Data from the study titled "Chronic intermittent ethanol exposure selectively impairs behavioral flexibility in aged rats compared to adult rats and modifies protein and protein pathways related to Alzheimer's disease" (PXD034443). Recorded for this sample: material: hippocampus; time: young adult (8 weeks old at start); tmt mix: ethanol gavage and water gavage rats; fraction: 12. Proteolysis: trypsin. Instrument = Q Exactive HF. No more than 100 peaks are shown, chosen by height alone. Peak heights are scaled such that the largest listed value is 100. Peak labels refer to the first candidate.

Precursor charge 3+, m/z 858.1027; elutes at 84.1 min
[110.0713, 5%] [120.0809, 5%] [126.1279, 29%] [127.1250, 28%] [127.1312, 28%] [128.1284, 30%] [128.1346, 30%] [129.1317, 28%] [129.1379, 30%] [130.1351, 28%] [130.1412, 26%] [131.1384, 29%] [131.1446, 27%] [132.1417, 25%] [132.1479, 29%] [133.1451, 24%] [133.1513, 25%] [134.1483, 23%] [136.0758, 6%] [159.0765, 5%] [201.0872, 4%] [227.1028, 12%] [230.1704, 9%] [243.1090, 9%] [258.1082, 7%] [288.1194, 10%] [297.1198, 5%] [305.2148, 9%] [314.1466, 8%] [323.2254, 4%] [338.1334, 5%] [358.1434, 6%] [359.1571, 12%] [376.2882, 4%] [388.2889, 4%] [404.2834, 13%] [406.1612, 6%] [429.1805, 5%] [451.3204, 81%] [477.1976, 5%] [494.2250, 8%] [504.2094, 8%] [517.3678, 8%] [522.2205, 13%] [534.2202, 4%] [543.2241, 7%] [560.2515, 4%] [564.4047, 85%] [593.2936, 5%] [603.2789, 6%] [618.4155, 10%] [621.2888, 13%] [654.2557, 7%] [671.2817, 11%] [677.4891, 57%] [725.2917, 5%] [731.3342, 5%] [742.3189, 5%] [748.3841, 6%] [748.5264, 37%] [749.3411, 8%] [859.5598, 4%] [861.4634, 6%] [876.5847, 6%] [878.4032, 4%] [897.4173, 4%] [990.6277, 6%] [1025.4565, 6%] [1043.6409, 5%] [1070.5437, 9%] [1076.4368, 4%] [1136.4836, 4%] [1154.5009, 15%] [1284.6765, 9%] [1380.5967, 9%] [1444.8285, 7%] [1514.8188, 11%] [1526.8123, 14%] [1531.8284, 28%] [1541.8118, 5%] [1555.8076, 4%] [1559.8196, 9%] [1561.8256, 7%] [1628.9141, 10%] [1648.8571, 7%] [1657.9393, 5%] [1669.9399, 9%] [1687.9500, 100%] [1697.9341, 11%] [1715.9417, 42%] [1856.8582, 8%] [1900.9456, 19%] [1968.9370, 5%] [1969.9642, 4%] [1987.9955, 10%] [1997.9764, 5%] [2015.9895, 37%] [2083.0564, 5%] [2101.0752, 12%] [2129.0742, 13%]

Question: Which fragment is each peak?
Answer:
451.3204	y1
564.4047	y2
677.4891	y3
748.5264	y4
876.5847	y5
990.6277	y6
159.0765	b2
288.1194	b3
359.1571	b4
522.2205	b5
621.2888	b6
749.3411	b7
1025.4565	b9
1154.5009	b10
1380.5967	b12
504.2094	b5-H2O
603.2789	b6-H2O
731.3342	b7-H2O
878.4032	b8-H2O
1136.4836	b10-H2O
494.2250	a5
593.2936	a6
258.1082	internal GEA
314.1466	internal ANQ
358.1434	internal PEM
406.1612	internal FEE
429.1805	internal PEMA
534.2202	internal QFEE
543.2241	internal PEMAN
671.2817	internal PEMANQ
120.0809	immonium F
136.0758	immonium Y
305.2148	intact tag
126.1279	tag reporter
127.1250	tag reporter
127.1312	tag reporter
128.1284	tag reporter
128.1346	tag reporter
129.1317	tag reporter
129.1379	tag reporter
130.1351	tag reporter
130.1412	tag reporter
131.1384	tag reporter
131.1446	tag reporter
132.1417	tag reporter
132.1479	tag reporter
133.1451	tag reporter
133.1513	tag reporter
134.1483	tag reporter

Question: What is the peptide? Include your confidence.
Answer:
  TGEAYVQFEEPEMANQALLK[TMTpro] [confident, 99%]

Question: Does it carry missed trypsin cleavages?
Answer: None were missed.